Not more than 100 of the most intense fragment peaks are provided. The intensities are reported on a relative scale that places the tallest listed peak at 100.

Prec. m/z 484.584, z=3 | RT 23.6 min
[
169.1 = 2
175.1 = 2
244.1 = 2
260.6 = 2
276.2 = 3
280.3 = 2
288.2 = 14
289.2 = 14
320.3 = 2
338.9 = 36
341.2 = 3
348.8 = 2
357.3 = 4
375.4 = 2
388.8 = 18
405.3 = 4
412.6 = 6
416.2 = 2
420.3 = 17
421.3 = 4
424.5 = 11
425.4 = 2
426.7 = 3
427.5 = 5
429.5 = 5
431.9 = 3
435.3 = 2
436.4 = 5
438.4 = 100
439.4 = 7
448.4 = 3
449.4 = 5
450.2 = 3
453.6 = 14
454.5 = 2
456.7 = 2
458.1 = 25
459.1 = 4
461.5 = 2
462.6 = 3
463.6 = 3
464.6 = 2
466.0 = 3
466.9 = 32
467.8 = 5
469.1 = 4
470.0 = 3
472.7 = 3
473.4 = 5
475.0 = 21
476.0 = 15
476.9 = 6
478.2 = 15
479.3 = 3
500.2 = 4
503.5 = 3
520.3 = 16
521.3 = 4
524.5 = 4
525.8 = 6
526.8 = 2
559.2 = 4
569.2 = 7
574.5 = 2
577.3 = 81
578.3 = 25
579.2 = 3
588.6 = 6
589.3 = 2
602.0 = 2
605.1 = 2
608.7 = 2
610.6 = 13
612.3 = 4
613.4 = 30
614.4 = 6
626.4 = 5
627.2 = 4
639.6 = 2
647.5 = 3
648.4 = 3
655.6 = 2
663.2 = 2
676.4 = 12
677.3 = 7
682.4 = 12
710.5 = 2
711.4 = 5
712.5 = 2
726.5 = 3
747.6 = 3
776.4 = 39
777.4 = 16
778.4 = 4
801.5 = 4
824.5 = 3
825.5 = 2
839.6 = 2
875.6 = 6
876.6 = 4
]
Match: KEELLYVGDETR
Match probability: 99%
PTMs: none
Formula: C63H102N16O23
Calculated mass: 1450.7304 Da
Explained intensity: 55%
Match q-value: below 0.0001
Species: Eubacterium limosum
Order not fixed by the main ion series: K1-L4
Marked peaks: 175.1: y1; 276.2: y2; 338.9: y6^2; 388.8: b6^2; 405.3: y3; 420.3: y7^2; 438.4: b7^2; 466.9: b8^2; 500.2: b4; 520.3: y4; 521.3: y4+i; 559.2: y5-H2O; 577.3: y5; 578.3: y5+i; 613.4: b5; 614.4: b5+i; 676.4: y6; 677.3: y6+i; 776.4: b6; 777.4: b6+i; 875.6: b7; 876.6: b7+i

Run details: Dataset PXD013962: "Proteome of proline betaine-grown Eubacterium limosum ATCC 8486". Derived from Eubacterium limosum. Sample conditions: strain: ATCC 8486; material: cells; medium: defined medium with 50 mM proline betaine; treatment: growth substrate proline betaine. Peptides were produced with trypsin as the protease. Data acquired on Orbitrap Fusion. Expect fragment mass errors of up to 0.5 m/z.